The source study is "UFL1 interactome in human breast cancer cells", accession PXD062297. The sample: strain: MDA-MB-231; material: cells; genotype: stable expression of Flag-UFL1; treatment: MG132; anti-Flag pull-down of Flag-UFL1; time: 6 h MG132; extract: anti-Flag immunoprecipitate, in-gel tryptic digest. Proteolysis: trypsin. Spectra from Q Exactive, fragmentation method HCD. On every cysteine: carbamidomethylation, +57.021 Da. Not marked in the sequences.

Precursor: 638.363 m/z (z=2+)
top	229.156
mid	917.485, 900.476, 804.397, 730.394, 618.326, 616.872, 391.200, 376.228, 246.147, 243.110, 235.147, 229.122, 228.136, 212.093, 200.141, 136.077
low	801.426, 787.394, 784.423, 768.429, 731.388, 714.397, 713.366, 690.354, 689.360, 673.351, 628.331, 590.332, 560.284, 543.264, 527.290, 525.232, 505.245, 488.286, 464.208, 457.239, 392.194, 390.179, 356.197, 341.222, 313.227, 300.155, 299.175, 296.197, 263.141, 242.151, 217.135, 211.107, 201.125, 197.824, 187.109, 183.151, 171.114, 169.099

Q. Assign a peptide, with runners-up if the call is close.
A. LGAVFNQVAFPL
Reliability: firm

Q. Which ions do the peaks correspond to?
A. 171.11 b_2, 200.14 QV-CO internal, 228.14 QV internal, 229.16 y_2, 242.15 b_3, 243.11 NQ internal, 299.18 QVA internal, 313.23 a_4, 341.22 b_4, 376.23 y_3, 390.18 FNQ internal, 488.29 b_5, 713.37 b_7-NH3, 730.39 b_7

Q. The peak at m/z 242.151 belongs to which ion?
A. m/z 242.151 is labelled b_3, which refers to the first 3 residues (LGA), charge 1+.

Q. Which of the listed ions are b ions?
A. b2, b3, b4, b5 and b7.

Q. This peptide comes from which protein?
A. Splicing factor 3B subunit 3 (SF3B3, Q15393), residues 770 to 781.

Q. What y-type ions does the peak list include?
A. y2 and y3.